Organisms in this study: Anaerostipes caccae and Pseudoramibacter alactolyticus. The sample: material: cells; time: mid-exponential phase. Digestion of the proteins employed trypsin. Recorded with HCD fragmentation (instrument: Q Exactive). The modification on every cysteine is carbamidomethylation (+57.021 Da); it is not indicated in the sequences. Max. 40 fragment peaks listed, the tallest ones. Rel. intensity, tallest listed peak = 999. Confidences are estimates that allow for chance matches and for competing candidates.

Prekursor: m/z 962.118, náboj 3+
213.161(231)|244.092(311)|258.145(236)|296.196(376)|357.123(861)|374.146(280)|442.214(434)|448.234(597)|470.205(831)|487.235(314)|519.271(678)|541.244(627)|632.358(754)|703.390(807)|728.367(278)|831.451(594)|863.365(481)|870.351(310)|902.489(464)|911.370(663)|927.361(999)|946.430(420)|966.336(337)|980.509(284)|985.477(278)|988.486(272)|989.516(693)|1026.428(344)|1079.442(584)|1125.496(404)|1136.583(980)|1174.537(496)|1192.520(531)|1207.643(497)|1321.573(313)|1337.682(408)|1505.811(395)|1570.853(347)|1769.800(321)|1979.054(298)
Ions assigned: {"1136.58": "y10", "703.39": "y6", "632.36": "y5", "989.52": "y9", "519.27": "y4", "448.23": "y3", "831.45": "y7", "1079.44": "b10", "1192.52": "b11", "1207.64": "y11", "902.49": "y8", "966.34": "b9", "1321.57": "b12", "244.09": "int. NE", "258.15": "int. GLS"}
Plausible peptides:
- TGLSMDDMDLIELNEAFSAQALACIR (prob. 90%)
Bond coverage: 13 of 25 | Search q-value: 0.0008 | Observed mass: 2883.332 Da